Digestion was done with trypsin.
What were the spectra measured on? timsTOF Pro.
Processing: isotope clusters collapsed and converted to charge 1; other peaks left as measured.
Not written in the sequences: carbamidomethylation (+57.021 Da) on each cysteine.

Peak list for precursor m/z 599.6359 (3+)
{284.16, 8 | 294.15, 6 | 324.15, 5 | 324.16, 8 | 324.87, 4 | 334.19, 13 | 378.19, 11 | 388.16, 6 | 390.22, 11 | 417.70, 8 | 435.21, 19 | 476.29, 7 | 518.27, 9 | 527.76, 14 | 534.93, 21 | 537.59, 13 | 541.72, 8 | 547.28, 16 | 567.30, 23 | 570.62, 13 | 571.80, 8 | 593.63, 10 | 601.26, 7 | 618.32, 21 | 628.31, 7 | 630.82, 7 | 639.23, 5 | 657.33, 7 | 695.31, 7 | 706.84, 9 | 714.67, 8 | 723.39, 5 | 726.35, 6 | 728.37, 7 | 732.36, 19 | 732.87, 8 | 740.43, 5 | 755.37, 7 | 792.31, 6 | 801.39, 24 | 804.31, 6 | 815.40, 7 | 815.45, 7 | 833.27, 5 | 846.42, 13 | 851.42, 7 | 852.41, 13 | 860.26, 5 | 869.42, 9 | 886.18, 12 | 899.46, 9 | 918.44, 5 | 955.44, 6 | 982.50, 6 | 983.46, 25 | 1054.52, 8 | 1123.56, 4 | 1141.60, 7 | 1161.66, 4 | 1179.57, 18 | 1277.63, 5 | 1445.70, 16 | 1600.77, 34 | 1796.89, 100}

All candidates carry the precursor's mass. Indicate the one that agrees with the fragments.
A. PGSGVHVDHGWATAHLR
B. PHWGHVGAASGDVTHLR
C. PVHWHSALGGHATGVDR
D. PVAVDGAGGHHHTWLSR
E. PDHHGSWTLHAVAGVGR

C; PVHWHSALGGHATGVDR. The b and y ion matches total 0 for A, 0 for B, 14 for C, 1 for D and 0 for E.

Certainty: very high
Annotation: 547.28 y5, 618.32 y6, 755.37 y7, 378.19 y7(2+), 869.42 y9, 435.21 y9(2+), 982.50 y10, 1277.63 y13, 732.36 y14(2+), 1600.77 y15, 334.19 b3, 657.33 b5, 815.40 b7, 1179.57 b11, 851.42 y9-H2O, 518.27 y11-H2O(2+), 1123.56 y12-NH3, 630.82 y13-NH3(2+), 1445.70 y14-H2O, 726.35 b6-H2O, 593.63 p-H2O(3+), 1796.89 p